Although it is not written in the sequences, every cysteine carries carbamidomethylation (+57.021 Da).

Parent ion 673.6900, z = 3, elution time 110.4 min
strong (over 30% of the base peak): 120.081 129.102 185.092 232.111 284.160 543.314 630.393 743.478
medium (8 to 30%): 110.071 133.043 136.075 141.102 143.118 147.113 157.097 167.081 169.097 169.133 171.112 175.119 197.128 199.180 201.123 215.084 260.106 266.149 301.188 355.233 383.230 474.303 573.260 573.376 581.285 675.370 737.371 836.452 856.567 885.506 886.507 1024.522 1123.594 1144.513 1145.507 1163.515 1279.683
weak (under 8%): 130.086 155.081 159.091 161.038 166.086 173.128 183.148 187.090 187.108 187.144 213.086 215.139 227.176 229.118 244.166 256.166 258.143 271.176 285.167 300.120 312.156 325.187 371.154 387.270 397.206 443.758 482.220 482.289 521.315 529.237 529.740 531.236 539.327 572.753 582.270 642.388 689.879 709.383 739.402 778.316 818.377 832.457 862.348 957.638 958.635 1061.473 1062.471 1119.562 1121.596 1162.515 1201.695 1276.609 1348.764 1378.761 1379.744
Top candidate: SPVYSHFNETLLGVSVIR with an M+1 precursor 60% / SPVYSHFN(+0.98)ETLLGVSVIR 20% / another sequence or form 20%
The 1 Da shift has two readings: isotope or deamidation.
Fragment annotation (top candidate):
- y6, 630.393
- y7, 743.478
- imm. F, 120.081
- b3, 284.160
- b2, 185.092
- a2, 157.097
- imm. H, 110.071
- imm. Y, 136.075
- y1, 175.119
- y4, 474.303
- b3-18, 266.149
- b10-18 iso1, 1145.507
- y5, 573.376
- b10-18^2+ iso1, 573.260
- b10-18, 1144.513
- y8, 856.567
- b10 iso1, 1163.515
- b2-18, 167.081
- b9 iso1, 1062.471
- b10, 1162.515
- y2-17, 271.176
- a3, 256.166
- b9, 1061.473
- b10-18^2+, 572.753
- b9^2+, 531.236
- b7, 818.377
- y3, 387.270

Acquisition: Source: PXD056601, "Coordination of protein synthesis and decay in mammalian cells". The sample was prepared from Mus musculus. The enzyme used for digestion was trypsin. Measured on Orbitrap Exploris 480 (HCD).